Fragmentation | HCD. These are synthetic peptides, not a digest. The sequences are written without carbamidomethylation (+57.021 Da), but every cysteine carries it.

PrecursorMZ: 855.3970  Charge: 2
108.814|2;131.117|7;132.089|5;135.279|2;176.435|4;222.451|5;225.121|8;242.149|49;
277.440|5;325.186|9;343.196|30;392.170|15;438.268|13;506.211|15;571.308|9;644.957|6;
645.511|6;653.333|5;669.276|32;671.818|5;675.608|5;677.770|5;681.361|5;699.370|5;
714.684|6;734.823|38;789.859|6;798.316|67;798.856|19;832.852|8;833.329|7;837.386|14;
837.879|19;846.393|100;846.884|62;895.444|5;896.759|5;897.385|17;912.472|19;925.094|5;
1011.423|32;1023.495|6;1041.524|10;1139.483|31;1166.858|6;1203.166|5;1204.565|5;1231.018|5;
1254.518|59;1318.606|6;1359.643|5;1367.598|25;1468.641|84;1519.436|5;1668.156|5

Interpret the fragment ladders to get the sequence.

At charge 2+, a precursor m/z of 855.3970 gives a neutral mass of 1708.779 Da.

With water plus a proton (19.018) as the starting point, the y ladder from the C-terminus reads:
y? 392.170: +373.152 = unidentified residues
y? 506.211: +114.041 = N
y? 669.276: +163.065 = Y
y? 798.316: +129.040 = E
y? 897.385: +99.069 = V
y? 1011.423: +114.038 = N
y? 1139.483: +128.060 = Q
y? 1254.518: +115.035 = D
y? 1367.598: +113.080 = L/I
y? 1468.641: +101.043 = T
Last y -> MH+ (whole peptide): 241.15 = a gap that could be L/I + Q

Start at 1.007 (a proton) and follow the b series from the N-terminus:
b2 242.149: +241.142 = a gap that could be L/I + Q
b3 343.196: +101.047 = T
b5 571.308: +228.112 = a gap that could be D + L/I, or E + V, or M + P
b6 699.370: +128.062 = Q
b8 912.472: +213.102 = a gap that could be N + V
b9 1041.524: +129.052 = E

Result: <241.142>TLDQNVEYN<373.152>, incomplete where a mass is shown. Each L may be isoleucine.

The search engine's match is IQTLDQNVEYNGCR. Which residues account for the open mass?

The gap of 241.142 is IQ, calculated 241.143.
The gap of 373.152 is GC(cam)R, calculated 373.153.
The whole peptide comes to 1708.784 Da, against 1708.779 measured.

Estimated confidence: 0.99
Assigned peaks:
225.121  b2-17
242.149  b2
325.186  b3-18
343.196  b3
392.170  y3
438.268  b4-18
506.211  y4
571.308  b5
669.276  y5
681.361  b6-18
699.370  b6
734.823  y12^2+
789.859  y13-18^2+
798.316  y6
798.856  y13^2+
846.393  precursor-18^2+
846.884  precursor-17^2+
895.444  b8-17
897.385  y7
912.472  b8
1011.423  y8
1023.495  b9-18
1041.524  b9
1139.483  y9
1204.565  b10
1254.518  y10
1318.606  b11
1367.598  y11
1468.641  y12